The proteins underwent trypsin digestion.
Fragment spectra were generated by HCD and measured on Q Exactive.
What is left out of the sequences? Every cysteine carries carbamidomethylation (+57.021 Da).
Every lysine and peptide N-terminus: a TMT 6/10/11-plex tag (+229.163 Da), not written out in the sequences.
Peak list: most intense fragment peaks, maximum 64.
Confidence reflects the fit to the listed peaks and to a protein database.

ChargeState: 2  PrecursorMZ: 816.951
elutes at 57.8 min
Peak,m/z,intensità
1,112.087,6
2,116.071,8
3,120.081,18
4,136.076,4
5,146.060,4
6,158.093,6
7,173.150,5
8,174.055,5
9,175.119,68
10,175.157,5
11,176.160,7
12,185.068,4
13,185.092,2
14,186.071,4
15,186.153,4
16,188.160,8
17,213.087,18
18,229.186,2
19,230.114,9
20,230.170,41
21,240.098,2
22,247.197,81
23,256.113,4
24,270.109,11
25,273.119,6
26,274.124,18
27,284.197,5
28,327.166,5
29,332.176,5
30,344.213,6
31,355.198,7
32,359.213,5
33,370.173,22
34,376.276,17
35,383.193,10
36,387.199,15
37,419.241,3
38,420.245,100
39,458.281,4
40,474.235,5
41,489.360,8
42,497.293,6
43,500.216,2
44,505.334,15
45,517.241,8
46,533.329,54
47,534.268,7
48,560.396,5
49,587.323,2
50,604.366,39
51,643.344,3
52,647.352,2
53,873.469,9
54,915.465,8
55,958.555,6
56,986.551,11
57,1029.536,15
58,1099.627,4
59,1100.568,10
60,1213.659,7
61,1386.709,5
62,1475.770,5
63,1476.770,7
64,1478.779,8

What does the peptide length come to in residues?
Residue count: 12.

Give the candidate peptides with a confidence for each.
W(kyn)LAPDGLIFPDR (fairly confident, 90%)

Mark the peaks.
112.09 immonium R-NH3 | 120.08 immonium F | 158.09 y1-NH3 | 175.12 y1 | 185.09 int(PD-CO) | 213.09 int(PD) | 230.17 tag ion | 270.11 int(PDG) | 273.12 y2-NH3 | 284.20 int(GLI) | 370.17 y3-NH3 | 383.19 int(PDGL) | 387.20 y3 | 420.25 b1 | 505.33 a2 | 517.24 y4-NH3 | 533.33 b2 | 534.27 y4 | 604.37 b3 | 643.34 int(PDGLIF) | 647.35 y5 | 873.47 b6 | 915.47 y8-NH3 | 958.56 a7 | 986.55 b7 | 1029.54 y9 | 1099.63 b8 | 1100.57 y10 | 1213.66 y11

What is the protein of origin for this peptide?
Protein arginine N-methyltransferase 1 (Prmt1, Q9JIF0), residues 184 to 195.